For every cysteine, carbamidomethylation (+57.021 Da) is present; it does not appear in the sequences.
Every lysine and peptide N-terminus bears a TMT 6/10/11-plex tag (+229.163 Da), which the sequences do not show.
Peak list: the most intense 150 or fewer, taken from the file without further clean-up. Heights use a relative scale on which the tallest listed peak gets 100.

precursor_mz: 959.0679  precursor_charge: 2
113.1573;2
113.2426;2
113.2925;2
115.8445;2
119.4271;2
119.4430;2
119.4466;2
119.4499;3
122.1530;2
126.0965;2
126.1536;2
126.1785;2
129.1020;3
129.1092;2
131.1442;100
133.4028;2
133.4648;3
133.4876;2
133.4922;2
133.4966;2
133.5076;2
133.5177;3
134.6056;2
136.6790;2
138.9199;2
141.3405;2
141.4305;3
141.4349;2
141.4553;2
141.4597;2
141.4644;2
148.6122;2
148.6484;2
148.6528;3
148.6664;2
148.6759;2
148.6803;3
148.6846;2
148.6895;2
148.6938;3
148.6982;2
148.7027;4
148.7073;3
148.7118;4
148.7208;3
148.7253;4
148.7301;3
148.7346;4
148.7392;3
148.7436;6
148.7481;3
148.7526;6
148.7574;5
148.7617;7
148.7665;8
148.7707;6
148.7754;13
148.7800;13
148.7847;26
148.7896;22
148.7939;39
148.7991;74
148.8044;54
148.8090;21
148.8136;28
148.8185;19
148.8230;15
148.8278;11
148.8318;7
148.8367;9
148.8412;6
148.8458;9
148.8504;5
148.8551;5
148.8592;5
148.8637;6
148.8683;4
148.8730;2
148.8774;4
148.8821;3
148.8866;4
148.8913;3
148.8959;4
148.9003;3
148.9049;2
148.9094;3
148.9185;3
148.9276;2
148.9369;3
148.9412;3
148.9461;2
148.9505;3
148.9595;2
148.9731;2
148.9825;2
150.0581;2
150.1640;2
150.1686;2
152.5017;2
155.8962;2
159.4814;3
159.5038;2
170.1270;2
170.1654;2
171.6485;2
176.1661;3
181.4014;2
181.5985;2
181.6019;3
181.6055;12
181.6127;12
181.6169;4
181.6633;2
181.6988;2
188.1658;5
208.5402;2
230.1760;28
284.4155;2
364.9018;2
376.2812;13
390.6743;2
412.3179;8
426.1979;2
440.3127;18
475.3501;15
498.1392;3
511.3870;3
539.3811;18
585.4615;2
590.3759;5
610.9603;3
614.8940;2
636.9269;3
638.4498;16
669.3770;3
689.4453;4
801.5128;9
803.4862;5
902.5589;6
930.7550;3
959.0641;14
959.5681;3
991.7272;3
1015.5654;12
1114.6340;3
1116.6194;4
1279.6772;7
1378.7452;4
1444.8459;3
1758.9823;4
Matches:
#1 PIVVYTPDNVDVK: confident
PTMs: only the fixed ones
Elemental formula: C83[13C]8H147N17[15N]2O25
Precursor error: +9.8 ppm
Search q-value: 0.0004
Protein match: Ecotin (eco, Q8XE46)
Measured neutral mass: 1916.121 Da
Termini: one end was not made by the enzyme
Order not shown by the fragments: P1-I2, P7-D8
What each peak is: reporter at 131.1442; y1 at 376.2812; a2 at 412.3179; b2 at 440.3127; y2 at 475.3501; a3 at 511.3870; b3 at 539.3811; y3 at 590.3759; b4 at 638.4498; y4 at 689.4453; b5 at 801.5128; y5 at 803.4862; b6 at 902.5589; prec(2+) at 959.0641; prec(2+) iso1 at 959.5681; y7 at 1015.5654; b8 at 1114.6340; y8 at 1116.6194; y9 at 1279.6772; y10 at 1378.7452

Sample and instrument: The sample analysed here came from Escherichia coli. Sample conditions: strain: DH5-alpha; material: cell lysate digest; medium: LB broth. Protein cleavage by trypsin. Instrument: Orbitrap Fusion; fragmentation: HCD.